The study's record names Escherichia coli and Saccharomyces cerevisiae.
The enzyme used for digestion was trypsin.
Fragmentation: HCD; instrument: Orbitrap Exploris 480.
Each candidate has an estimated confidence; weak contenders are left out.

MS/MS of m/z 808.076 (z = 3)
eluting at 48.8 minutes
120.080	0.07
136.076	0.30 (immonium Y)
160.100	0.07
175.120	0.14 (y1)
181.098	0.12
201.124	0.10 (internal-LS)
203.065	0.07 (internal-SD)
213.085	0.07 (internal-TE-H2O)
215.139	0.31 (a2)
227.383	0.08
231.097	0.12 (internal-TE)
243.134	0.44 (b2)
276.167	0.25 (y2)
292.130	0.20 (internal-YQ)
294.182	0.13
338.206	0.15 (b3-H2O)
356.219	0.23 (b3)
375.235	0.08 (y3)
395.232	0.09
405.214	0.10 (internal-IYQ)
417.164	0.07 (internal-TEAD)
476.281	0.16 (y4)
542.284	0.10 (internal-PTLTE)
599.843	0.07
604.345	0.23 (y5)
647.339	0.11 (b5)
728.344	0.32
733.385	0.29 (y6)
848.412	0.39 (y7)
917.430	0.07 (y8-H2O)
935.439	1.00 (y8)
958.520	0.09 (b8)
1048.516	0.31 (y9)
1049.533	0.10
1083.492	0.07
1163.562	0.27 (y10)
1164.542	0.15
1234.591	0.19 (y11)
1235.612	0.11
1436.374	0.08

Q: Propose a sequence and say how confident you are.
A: ELIYQPTLTEADLSDEQTVTR 90%

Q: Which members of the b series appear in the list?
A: b2, b3, b5 and b8.